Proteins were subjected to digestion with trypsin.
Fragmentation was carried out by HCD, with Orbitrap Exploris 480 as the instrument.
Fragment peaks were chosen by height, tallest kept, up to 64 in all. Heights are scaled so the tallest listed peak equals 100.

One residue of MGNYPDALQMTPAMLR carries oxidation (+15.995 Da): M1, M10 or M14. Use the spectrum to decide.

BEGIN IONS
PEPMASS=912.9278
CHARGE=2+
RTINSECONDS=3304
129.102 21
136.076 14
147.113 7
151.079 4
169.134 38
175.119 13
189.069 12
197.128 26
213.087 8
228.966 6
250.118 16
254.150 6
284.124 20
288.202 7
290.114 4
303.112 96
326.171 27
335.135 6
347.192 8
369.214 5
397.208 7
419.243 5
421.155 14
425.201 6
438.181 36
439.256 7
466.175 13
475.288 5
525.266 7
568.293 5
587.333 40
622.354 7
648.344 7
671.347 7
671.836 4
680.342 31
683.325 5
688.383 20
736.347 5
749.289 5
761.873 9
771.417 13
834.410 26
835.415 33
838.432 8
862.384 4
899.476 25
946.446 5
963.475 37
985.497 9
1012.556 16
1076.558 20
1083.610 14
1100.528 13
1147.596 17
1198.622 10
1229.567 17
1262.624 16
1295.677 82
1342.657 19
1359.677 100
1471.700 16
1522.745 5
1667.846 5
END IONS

The position is M10, as in MGNYPDALQM[Oxidation]TPAMLR. M10 fits y3+ at 419.243, y5+ at 587.333 and y6+ at 688.383; the alternative, M14, fails to. The signal assigned to b3+ at 303.112, y8+ at 963.475 and y12+ at 1359.677 is compatible with M10 and not with M1.

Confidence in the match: 0.99
Interpreted peaks: {"136.076": "imm(Y)", "175.119": "y1+", "189.069": "b2+", "213.087": "int. PD", "284.124": "int. PDA", "288.202": "y2+", "303.112": "b3+", "335.135": "int. GNY", "397.208": "int. PDAL", "419.243": "y3+", "438.181": "a4+", "466.175": "b4+", "525.266": "int. PDALQ", "587.333": "y5+", "648.344": "y12-CH4SO++", "680.342": "y12++", "688.383": "y6+", "749.289": "b7+", "761.873": "y13++", "771.417": "y7-CH4SO+", "835.415": "y7+", "862.384": "b8+", "899.476": "y8-CH4SO+", "946.446": "y8-NH3+", "963.475": "y8+", "1012.556": "y9-CH4SO+", "1076.558": "y9+", "1147.596": "y10+", "1198.622": "y11-CH4SO+", "1262.624": "y11+", "1295.677": "y12-CH4SO+", "1342.657": "y12-NH3+", "1359.677": "y12+", "1522.745": "y13+"}